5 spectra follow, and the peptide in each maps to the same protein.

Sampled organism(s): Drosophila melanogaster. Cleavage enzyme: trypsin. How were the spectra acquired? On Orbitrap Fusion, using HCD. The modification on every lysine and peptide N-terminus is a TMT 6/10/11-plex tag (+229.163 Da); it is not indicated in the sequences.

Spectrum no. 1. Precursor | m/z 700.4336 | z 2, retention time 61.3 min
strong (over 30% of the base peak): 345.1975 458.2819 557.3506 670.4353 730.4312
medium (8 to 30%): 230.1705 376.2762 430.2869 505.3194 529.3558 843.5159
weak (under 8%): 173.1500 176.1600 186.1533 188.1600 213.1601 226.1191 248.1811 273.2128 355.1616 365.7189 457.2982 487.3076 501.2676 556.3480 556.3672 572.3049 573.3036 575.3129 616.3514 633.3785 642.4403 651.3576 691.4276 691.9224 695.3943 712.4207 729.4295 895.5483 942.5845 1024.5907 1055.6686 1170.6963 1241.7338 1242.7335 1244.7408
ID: DIVIPQEK
ID confidence: high, 99%
Fragment assignments: {"y1": 376.2762, "y2": 505.3194, "y3": 633.3785, "y4": 730.4312, "y4++": 365.7189, "y5": 843.5159, "y6": 942.5845, "y7": 1055.6686, "b1": 345.1975, "b2": 458.2819, "b3": 557.3506, "b4": 670.4353, "b6": 895.5483, "b7": 1024.5907, "y2-H2O": 487.3076, "y3-NH3": 616.3514, "y4-H2O": 712.4207, "a2": 430.2869, "a3": 529.3558, "a4": 642.4403, "prec-H2O++": 691.4276, "prec-NH3++": 691.9224, "internal IV": 213.1601, "internal PQ": 226.1191, "internal PQE": 355.1616, "cleaved tag": 230.1705}

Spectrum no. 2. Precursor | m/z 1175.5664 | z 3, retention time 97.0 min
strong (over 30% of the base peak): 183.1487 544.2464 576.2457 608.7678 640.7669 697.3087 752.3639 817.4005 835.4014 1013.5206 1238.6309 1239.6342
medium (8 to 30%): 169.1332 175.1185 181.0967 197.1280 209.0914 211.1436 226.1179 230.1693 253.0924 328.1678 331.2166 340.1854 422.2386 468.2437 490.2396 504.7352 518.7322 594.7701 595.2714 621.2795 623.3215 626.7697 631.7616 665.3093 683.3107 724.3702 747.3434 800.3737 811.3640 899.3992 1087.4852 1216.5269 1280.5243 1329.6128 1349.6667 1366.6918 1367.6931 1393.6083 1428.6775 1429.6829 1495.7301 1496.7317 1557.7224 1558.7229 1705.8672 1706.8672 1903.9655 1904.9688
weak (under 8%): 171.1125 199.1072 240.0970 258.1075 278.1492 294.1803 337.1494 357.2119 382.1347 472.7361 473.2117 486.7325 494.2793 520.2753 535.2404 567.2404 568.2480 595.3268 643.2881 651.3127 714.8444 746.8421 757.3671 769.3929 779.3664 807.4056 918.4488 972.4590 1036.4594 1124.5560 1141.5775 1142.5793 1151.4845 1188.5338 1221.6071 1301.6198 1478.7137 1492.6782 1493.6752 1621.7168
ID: TYEEM[Oxidation]HDELVEPTPIEQPQPVPVMWER
ID confidence: high, 99%
Fragment assignments: {"y1": 175.1185, "y3": 490.2396, "y4": 621.2795, "y6": 817.4005, "y8": 1013.5206, "y9": 1141.5775, "y10": 1238.6309, "y11": 1366.6918, "y12": 1495.7301, "y14": 1705.8672, "y16": 1903.9655, "b1": 331.2166, "b2": 494.2793, "b3": 623.3215, "b4": 752.3639, "b5": 899.3992, "b6": 1036.4594, "b6++": 518.7322, "b7": 1151.4845, "b7++": 576.2457, "b8": 1280.5243, "b8++": 640.7669, "b9": 1393.6083, "b9++": 697.3087, "b10": 1492.6782, "b10++": 746.8421, "b11": 1621.7168, "b11++": 811.3640, "y3-NH3": 473.2117, "y6-NH3": 800.3737, "y9-NH3": 1124.5560, "y10-NH3": 1221.6071, "y11-NH3": 1349.6667, "y12-NH3": 1478.7137, "b5-CH4SO": 835.4014, "b6-CH4SO": 972.4590, "b7-CH4SO": 1087.4852, "b7-H2O++": 567.2404, "b8-CH4SO": 1216.5269, "b8-H2O++": 631.7616, "b9-CH4SO": 1329.6128, "b10-CH4SO": 1428.6775, "b11-CH4SO": 1557.7224, "a3": 595.3268, "a4": 724.3702, "internal PV-CO": 169.1332, "internal PT-CO": 171.1125, "internal PT-H2O": 181.0967, "internal PI-CO": 183.1487, "internal PV": 197.1280, "internal PT": 199.1072, "internal PI": 211.1436, "internal QP": 226.1179, "internal EQ-H2O": 240.0970, "internal HD": 253.0924, "internal EQ": 258.1075, "internal PVP": 294.1803, "internal PVM": 328.1678, "internal PIE": 340.1854, "internal HDE": 382.1347, "internal PQPV": 422.2386, "internal PIEQ": 468.2437, "internal PVMWE": 643.2881, "cleaved tag": 230.1693, "b10++ 13C": 747.3434, "y9 13C": 1142.5793, "y10 13C": 1239.6342, "y11 13C": 1367.6931, "b10-CH4SO 13C": 1429.6829, "b10 13C": 1493.6752, "y12 13C": 1496.7317, "b11-CH4SO 13C": 1558.7229, "y14 13C": 1706.8672, "y16 13C": 1904.9688}

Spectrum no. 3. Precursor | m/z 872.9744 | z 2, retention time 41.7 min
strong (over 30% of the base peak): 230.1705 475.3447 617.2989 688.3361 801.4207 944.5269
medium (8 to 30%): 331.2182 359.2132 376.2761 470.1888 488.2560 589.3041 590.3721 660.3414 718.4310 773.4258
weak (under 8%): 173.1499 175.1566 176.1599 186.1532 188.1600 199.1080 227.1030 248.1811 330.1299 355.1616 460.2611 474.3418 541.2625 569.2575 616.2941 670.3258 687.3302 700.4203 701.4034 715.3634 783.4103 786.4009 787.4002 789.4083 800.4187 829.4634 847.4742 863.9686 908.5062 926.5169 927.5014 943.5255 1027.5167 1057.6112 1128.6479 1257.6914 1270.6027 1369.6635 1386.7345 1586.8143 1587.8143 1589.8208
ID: EEEAIPEQDVK
ID confidence: high, 99%
Fragment assignments: {"y1": 376.2761, "y2": 475.3447, "y3": 590.3721, "y4": 718.4310, "y5": 847.4742, "y6": 944.5269, "y7": 1057.6112, "y8": 1128.6479, "y9": 1257.6914, "y10": 1386.7345, "b1": 359.2132, "b2": 488.2560, "b3": 617.2989, "b4": 688.3361, "b5": 801.4207, "b7": 1027.5167, "b9": 1270.6027, "b10": 1369.6635, "y4-H2O": 700.4203, "y4-NH3": 701.4034, "y5-H2O": 829.4634, "y6-H2O": 926.5169, "y6-NH3": 927.5014, "b4-H2O": 670.3258, "b5-H2O": 783.4103, "a1": 331.2182, "a2": 460.2611, "a3": 589.3041, "a4": 660.3414, "a5": 773.4258, "prec-H2O++": 863.9686, "internal PE-CO": 199.1080, "internal PE": 227.1030, "internal EEA": 330.1299, "internal PEQ": 355.1616, "internal PEQD": 470.1888, "internal PEQDV": 569.2575, "cleaved tag": 230.1705}

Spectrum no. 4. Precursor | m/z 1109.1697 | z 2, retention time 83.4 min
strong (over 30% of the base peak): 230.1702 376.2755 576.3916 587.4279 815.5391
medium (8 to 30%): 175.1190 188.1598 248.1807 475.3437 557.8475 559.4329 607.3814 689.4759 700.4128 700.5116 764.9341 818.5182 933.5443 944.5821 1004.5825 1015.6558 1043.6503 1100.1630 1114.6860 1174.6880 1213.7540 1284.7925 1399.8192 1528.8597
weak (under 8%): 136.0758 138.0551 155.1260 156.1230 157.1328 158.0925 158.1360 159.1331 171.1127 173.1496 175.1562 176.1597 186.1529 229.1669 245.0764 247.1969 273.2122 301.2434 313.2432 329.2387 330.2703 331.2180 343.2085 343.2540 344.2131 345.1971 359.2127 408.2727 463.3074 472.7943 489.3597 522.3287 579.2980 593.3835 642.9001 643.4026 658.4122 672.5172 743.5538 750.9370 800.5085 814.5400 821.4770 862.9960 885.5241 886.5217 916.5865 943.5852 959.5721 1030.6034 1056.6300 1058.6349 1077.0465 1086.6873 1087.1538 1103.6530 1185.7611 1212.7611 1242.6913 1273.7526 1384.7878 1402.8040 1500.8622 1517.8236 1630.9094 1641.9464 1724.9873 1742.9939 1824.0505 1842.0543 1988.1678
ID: KIDEVAVADELTVK
ID confidence: high, 99%
Fragment assignments: {"y1": 376.2755, "y2": 475.3437, "y3": 576.3916, "y4": 689.4759, "y5": 818.5182, "y6": 933.5443, "y7": 1004.5825, "y8": 1103.6530, "y9": 1174.6880, "y10": 1273.7526, "y11": 1402.8040, "y12": 1517.8236, "y13": 1630.9094, "b1": 587.4279, "b2": 700.5116, "b3": 815.5391, "b4": 944.5821, "b5": 1043.6503, "b6": 1114.6860, "b7": 1213.7540, "b7++": 607.3814, "b8": 1284.7925, "b8++": 642.9001, "b9": 1399.8192, "b9++": 700.4128, "b10": 1528.8597, "b10++": 764.9341, "b11": 1641.9464, "b11++": 821.4770, "b12": 1742.9939, "b13": 1842.0543, "y5-H2O": 800.5085, "y11-H2O": 1384.7878, "b12-H2O": 1724.9873, "b12-H2O++": 862.9960, "b13-H2O": 1824.0505, "a1": 559.4329, "a2": 672.5172, "a4": 916.5865, "a5": 1015.6558, "a6": 1086.6873, "a7": 1185.7611, "a10": 1500.8622, "prec-H2O++": 1100.1630, "internal VA": 171.1127, "internal DE": 245.0764, "cleaved tag": 230.1702, "b8++ 13C": 643.4026}

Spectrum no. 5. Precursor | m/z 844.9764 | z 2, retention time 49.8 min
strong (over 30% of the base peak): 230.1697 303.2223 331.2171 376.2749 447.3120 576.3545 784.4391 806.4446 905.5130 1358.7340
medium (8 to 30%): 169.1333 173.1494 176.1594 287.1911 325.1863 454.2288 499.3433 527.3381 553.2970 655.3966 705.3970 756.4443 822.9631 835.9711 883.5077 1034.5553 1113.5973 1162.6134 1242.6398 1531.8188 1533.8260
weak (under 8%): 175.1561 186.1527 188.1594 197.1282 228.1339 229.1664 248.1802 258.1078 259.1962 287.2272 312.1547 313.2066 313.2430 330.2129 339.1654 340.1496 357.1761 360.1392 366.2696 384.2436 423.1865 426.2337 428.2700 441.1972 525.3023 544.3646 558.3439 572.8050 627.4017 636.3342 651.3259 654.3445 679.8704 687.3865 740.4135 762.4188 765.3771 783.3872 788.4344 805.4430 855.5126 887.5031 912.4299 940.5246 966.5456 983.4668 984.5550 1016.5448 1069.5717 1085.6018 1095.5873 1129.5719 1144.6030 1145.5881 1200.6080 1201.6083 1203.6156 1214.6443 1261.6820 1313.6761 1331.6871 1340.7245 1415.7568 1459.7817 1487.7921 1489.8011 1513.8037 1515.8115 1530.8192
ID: TPVQEVTEEAK
ID confidence: high, 99%
Fragment assignments: {"y1": 376.2749, "y2": 447.3120, "y3": 576.3545, "y4": 705.3970, "y5": 806.4446, "y6": 905.5130, "y7": 1034.5553, "y8": 1162.6134, "y9": 1261.6820, "y10": 1358.7340, "y10++": 679.8704, "b1": 331.2171, "b2": 428.2700, "b3": 527.3381, "b4": 655.3966, "b5": 784.4391, "b6": 883.5077, "b7": 984.5550, "b8": 1113.5973, "b9": 1242.6398, "b10": 1313.6761, "y3-H2O": 558.3439, "y4-H2O": 687.3865, "y5-H2O": 788.4344, "y6-H2O": 887.5031, "y7-H2O": 1016.5448, "y8-H2O": 1144.6030, "y8-NH3": 1145.5881, "y8-H2O++": 572.8050, "y10-H2O": 1340.7245, "b7-H2O": 966.5456, "b8-H2O": 1095.5873, "a1": 303.2223, "a3": 499.3433, "a4": 627.4017, "a5": 756.4443, "a6": 855.5126, "a8": 1085.6018, "a9": 1214.6443, "prec-H2O++": 835.9711, "internal PV-CO": 169.1333, "internal PV": 197.1282, "internal VQ": 228.1339, "internal QE": 258.1078, "internal PVQ": 325.1863, "internal VQE-H2O": 339.1654, "internal VQE": 357.1761, "internal TEE": 360.1392, "internal PVQE": 454.2288, "internal PVQEV": 553.2970, "internal PVQEVT": 654.3445, "cleaved tag": 230.1697}

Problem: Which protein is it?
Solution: Titin (sls, Q9I7U4).